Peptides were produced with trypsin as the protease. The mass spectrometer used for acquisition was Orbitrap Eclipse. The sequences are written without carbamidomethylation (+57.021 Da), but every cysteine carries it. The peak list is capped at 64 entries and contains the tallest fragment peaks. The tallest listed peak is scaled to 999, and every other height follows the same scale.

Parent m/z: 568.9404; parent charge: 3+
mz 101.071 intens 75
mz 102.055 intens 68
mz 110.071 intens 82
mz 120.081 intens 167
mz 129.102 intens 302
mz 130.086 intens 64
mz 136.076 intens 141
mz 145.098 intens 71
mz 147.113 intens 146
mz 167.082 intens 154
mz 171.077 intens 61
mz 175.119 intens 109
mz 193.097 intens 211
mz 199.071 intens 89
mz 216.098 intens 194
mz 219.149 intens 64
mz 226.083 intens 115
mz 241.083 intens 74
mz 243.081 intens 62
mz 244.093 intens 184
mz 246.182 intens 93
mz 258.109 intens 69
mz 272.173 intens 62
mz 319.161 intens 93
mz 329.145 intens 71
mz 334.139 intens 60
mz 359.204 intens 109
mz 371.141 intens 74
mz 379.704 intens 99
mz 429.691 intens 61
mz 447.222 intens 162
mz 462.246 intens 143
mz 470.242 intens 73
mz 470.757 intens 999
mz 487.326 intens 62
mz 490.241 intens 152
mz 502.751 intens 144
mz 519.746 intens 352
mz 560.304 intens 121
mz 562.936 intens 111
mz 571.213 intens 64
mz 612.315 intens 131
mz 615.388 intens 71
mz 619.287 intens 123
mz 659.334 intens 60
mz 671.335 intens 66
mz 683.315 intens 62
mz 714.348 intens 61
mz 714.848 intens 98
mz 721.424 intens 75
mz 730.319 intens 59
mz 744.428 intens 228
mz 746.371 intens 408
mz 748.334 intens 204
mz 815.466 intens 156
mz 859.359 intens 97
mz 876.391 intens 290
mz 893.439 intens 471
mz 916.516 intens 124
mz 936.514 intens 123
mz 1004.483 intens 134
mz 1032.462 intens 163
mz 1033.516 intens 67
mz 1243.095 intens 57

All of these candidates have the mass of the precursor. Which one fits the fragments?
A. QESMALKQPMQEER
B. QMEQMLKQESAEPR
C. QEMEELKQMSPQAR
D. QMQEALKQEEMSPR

Pick D, QMQEALKQEEMSPR. Matches among the b and y ions: 2 for A, 2 for B, 3 for C and 10 for D.

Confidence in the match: 99%
What each peak is:
876.391: y7
748.334: y6
490.241: y4
502.751: y8^2+
1004.483: y8
619.287: y5
562.936: precursor-H2O^3+
175.119: y1
359.204: y3
714.848: y12-NH3^2+
859.359: y7-NH3
101.071: a1
371.141: b3-NH3
470.242: b8-H2O^2+
329.145: int(QEA)
102.055: Imm-E
571.213: b5-NH3
683.315: b6-H2O
272.173: y2
243.081: b2-NH3
714.348: y12-H2O^2+
429.691: y7-H2O^2+
659.334: y11^2+
730.319: y6-H2O